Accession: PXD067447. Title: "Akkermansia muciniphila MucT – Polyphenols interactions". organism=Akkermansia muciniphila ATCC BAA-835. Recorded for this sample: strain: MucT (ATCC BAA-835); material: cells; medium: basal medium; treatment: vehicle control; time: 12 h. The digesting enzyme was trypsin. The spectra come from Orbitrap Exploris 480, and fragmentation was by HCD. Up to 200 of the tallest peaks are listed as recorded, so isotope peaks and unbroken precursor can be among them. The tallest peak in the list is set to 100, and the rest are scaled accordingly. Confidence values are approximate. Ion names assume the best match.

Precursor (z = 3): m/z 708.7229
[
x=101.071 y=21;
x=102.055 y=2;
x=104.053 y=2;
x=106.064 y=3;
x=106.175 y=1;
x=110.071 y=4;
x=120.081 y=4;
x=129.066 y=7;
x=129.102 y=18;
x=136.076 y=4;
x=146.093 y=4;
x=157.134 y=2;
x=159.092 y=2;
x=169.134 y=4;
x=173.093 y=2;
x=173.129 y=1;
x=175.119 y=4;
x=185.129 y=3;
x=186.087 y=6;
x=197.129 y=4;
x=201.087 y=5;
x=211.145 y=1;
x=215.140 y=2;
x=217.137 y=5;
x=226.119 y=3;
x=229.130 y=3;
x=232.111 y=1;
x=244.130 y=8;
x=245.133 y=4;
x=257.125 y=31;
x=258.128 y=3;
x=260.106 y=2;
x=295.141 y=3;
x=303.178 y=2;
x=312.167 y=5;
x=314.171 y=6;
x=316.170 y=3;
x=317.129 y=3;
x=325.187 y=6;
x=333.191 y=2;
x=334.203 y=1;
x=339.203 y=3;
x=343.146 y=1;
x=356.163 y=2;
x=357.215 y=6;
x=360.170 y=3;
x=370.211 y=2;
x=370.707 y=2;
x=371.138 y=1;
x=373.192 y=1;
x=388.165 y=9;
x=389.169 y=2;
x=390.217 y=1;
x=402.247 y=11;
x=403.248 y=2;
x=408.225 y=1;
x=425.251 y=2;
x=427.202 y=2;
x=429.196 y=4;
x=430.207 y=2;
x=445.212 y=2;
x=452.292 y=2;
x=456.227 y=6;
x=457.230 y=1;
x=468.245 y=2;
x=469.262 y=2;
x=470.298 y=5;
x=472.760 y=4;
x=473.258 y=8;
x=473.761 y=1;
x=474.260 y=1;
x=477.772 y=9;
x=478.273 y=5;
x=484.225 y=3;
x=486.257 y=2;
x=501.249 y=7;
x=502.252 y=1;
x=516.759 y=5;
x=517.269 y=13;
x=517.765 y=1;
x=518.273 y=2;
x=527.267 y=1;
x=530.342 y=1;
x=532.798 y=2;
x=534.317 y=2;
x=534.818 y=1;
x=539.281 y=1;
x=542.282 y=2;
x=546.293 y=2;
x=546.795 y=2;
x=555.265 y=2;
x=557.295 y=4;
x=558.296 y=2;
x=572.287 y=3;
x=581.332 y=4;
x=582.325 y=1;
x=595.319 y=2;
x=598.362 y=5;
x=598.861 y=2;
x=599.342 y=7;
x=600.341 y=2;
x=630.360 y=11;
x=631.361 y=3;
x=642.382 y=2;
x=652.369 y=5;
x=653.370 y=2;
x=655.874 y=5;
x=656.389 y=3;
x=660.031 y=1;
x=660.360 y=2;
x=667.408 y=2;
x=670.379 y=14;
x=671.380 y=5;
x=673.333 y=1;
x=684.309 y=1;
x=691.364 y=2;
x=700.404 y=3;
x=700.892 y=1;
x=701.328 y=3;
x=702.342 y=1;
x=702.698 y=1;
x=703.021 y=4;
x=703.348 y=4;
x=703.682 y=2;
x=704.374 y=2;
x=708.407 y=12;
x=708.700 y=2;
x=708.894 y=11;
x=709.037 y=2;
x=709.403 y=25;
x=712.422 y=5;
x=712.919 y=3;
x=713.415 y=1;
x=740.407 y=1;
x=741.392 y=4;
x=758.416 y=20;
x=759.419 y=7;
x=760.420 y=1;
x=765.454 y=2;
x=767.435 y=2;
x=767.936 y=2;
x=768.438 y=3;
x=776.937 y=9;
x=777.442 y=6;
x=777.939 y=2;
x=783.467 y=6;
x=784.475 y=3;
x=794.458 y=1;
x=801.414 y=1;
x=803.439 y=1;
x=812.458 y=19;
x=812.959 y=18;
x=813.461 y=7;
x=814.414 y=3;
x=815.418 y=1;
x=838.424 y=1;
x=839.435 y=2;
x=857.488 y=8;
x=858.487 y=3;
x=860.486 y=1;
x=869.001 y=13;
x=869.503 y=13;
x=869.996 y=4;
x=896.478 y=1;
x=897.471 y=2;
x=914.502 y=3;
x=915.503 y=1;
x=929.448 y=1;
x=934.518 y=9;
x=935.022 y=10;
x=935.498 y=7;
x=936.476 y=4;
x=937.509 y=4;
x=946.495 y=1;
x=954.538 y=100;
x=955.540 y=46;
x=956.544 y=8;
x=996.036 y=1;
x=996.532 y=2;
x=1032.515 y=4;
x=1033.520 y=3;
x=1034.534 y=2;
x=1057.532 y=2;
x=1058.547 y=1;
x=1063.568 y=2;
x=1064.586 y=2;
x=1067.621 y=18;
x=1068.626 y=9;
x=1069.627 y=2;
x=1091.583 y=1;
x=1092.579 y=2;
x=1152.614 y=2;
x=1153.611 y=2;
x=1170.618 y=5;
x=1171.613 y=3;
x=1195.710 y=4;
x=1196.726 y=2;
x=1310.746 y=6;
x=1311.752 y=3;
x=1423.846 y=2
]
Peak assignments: 954.538 (y(8)+), 955.540 (y(8)+ M+1), 257.125 (b(3)+), 101.071 (a(2)+), 758.416 (y(6)+), 812.458 (y(14)++), 812.959 (y(14)++ M+1), 1067.621 (y(9)+), 869.503 (y(15)++ M+1), 869.001 (y(15)++), 517.269 (y(4)+), 402.247 (y(3)+), 630.360 (y(5)+), 935.022 (y(16)++ M+1), 934.518 (y(16)++), 388.165 (b(4)+), 1068.626 (y(9)+ M+1), 477.772 (y(8)++), 776.937 (y(13)++), 956.544 (y(8)+ M+2), 473.258 (a(5)+), 244.130 (internal-DK), 857.488 (y(7)+), 501.249 (b(5)+), 129.066 (b(2)+), 813.461 (y(14)++ M+2), 759.419 (y(6)+ M+1), 357.215 (internal-IDK), 314.171 (internal-LAE), 1310.746 (y(11)+), 777.442 (y(13)++ M+1), 325.187 (internal-PVQ), 186.087 (internal-GQ), 201.087 (internal-AE), 1170.618 (b(11)+), 478.273 (y(8)++ M+1), 655.874 (y(11)++), 470.298 (internal-IDKL), 652.369 (internal-PVQLDV), 598.362 (y(10)++), 712.422 (y(12)++), 217.137 (internal-ML-CO), 175.119 (y(1)+), 869.996 (y(15)++ M+2), 169.134 (internal-PV-CO), 429.196 (internal-AEID), 245.133 (internal-ML), 197.129 (internal-PV), 741.392 (y(6)-NH3+), 937.509 (y(8)-NH3+), 1195.710 (y(10)+), 258.128 (b(3)+ M+1), 360.170 (a(4)+), 712.919 (y(12)++ M+1), 631.361 (y(5)+ M+1), 572.287 (b(6)+), 316.170 (internal-MLA), 1311.752 (y(11)+ M+1), 701.328 (b(7)+), 1171.613 (b(11)+ M+1), 858.487 (y(7)+ M+1), 229.130 (a(3)+), 484.225 (b(5)-NH3+), 768.438 (y(13)-H2O++ M+1), 814.414 (b(8)+), 317.129 (internal-GQM), 185.129 (internal-LA), 445.212 (internal-MLAE), 534.317 (y(9)++), 777.939 (y(13)++ M+2), 486.257 (internal-EIDK), 598.861 (y(10)++ M+1), 767.936 (y(13)-H2O++), 104.053 (imm M), 303.178 (y(2)+), 518.273 (y(4)+ M+1), 555.265 (b(6)-NH3+), 1152.614 (b(11)-H2O+), 653.370 (internal-PVQLDV M+1), 469.262 (y(8)-NH3++), 370.707 (y(6)-H2O++), 102.055 (imm E), 403.248 (y(3)+ M+1), 260.106 (internal-QM), 389.169 (b(4)+ M+1), 173.093 (internal-AE-CO), 1153.611 (b(11)-H2O+ M+1), 1057.532 (b(10)+), 1069.627 (y(9)+ M+2), 157.134 (internal-LA-CO), 673.333 (a(7)+), 373.192 (internal-QML), 760.420 (y(6)+ M+2), 371.138 (b(4)-NH3+), 713.415 (y(12)++ M+2), 740.407 (y(6)-H2O+), 502.252 (b(5)+ M+1), 684.309 (b(7)-NH3+), 232.111 (internal-QM-CO), 860.486 (y(15)-NH3++), 815.418 (b(8)+ M+1), 929.448 (b(9)+), 534.818 (y(9)++ M+1), 474.260 (a(5)+ M+1), 211.145 (internal-LP)
Interpretation: AGQMLAEIDKLPVQLDVQR
Assignment confidence: 0.99
Modifications: none; Chemical formula: C92H158N26O29S; Theoretical neutral mass: 2123.1409 Da; Matched intensity: 70%; Backbone bonds with an ion: 17 of 18; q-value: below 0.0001; Species: Akkermansia muciniphila; Precursor neutral mass: 2123.147 Da; Order not shown by the fragments: A1-G2